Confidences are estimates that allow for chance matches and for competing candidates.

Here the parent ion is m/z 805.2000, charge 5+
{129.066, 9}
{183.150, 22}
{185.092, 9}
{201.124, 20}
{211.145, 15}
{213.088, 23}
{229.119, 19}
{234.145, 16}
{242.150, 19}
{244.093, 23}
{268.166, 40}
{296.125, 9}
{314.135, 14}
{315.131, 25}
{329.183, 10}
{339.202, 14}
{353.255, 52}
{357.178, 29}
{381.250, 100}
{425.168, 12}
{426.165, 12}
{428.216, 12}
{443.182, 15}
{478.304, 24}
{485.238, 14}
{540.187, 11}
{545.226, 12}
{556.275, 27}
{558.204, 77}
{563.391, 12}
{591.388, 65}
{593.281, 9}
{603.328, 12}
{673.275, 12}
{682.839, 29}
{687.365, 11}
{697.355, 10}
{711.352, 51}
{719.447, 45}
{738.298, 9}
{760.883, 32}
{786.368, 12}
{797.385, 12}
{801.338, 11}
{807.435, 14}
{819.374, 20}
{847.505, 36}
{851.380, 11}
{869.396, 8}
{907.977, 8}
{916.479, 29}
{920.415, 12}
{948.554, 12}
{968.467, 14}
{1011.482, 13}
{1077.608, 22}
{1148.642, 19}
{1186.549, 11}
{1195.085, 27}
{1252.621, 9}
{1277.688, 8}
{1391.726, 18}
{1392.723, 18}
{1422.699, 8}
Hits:
#1 PLGLPIQQTEAGADLQ[Deamidated]PDTEDPTLVGPPLHTPETEESK - 0.65
#2 PLGLPIQQTEAGADLQPDTEDPTLVGPPLHTPETEESK selected as M+1 - 0.30
Species: Homo sapiens
Measured neutral mass: 4020.964 Da
Assignments (best match):
{129.066, 9} [internal AG]
{183.150, 22} [a2]
{185.092, 9} [internal PD-28]
{201.124, 20} [internal DL-28]
{211.145, 15} [b2]
{213.088, 23} [internal PD]
{229.119, 19} [internal DL]
{234.145, 16} [y2]
{242.150, 19} [internal IQ]
{244.093, 23} [internal GAD]
{268.166, 40} [b3]
{296.125, 9} [internal PDT-18]
{314.135, 14} [internal PDT]
{315.131, 25} [internal AGAD]
{329.183, 10} [unassigned]
{339.202, 14} [internal PIQ]
{353.255, 52} [a4]
{357.178, 29} [internal GADL]
{381.250, 100} [b4]
{425.168, 12} [unassigned]
{426.165, 12} [unassigned]
{428.216, 12} [unassigned]
{443.182, 15} [internal Q[Deamidated]PDT]
{478.304, 24} [b5]
{485.238, 14} [unassigned]
{540.187, 11} [unassigned]
{545.226, 12} [unassigned]
{556.275, 27} [unassigned]
{558.204, 77} [internal PDTED]
{563.391, 12} [a6]
{591.388, 65} [b6]
{593.281, 9} [y5]
{603.328, 12} [unassigned]
{673.275, 12} [unassigned]
{682.839, 29} [y12(2+)]
{687.365, 11} [unassigned]
{697.355, 10} [internal PIQQTE]
{711.352, 51} [y13(2+)]
{719.447, 45} [b7]
{738.298, 9} [unassigned]
{760.883, 32} [y14(2+)]
{786.368, 12} [unassigned]
{797.385, 12} [unassigned]
{801.338, 11} [unassigned]
{807.435, 14} [unassigned]
{819.374, 20} [y7]
{847.505, 36} [b8]
{851.380, 11} [unassigned]
{869.396, 8} [unassigned]
{907.977, 8} [unassigned]
{916.479, 29} [y17(2+)]
{920.415, 12} [y8]
{948.554, 12} [b9]
{968.467, 14} [unassigned]
{1011.482, 13} [unassigned]
{1077.608, 22} [b10]
{1148.642, 19} [b11]
{1186.549, 11} [unassigned]
{1195.085, 27} [y22(2+)]
{1252.621, 9} [unassigned]
{1277.688, 8} [unassigned]
{1391.726, 18} [b14]
{1392.723, 18} [b14 M+1]
{1422.699, 8} [unassigned]

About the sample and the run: Material from Homo sapiens was analysed. Fragmentation by HCD.